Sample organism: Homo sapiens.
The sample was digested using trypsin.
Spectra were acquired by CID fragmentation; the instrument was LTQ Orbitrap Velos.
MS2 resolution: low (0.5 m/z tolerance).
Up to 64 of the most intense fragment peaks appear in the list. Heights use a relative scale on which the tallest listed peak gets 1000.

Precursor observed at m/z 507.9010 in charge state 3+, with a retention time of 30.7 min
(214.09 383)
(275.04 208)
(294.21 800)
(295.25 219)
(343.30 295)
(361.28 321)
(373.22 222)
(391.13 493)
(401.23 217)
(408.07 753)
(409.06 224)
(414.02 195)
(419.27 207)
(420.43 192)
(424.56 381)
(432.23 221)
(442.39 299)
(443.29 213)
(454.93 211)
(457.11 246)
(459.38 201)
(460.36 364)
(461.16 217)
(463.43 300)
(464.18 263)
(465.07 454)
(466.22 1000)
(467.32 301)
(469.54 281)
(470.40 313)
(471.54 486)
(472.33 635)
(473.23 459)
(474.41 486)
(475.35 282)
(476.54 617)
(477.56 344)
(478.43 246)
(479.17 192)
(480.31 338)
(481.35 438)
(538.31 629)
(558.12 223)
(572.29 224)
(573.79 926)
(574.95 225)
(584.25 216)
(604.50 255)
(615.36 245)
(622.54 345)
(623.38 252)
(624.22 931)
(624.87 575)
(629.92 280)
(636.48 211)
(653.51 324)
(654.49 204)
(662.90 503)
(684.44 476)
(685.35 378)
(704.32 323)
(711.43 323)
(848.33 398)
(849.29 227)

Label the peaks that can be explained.
584.25 -> y4, 343.30 -> y5 2+ +T, 848.33 -> y6 +Y, 424.56 -> y6 2+, 474.41 -> y7 2+ +V, 538.31 -> y9 2+ +GA, 573.79 -> y10 2+ +A, 624.22 -> y11 2+ +T, 704.32 -> y12 2+ +C[Carbamidomethyl], 275.04 -> b2 +NC[Carbamidomethyl], 419.27 -> b8 2+, 684.44 -> b12 2+, 849.29 -> y6 13C

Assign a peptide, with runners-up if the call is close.
#1 NC[Carbamidomethyl]TAGAVYTYHEK[Label:13C(6)15N(2)] (prob. 99%)

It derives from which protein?
Nitric oxide synthase-interacting protein (NOSIP, Q9Y314), residues 7 to 19.

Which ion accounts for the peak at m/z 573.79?
Peak at m/z 573.79, assigned y10 2+: the last 10 residues (AGAVYTYHEK), charge 2+.

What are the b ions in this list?
b2, b8 and b12.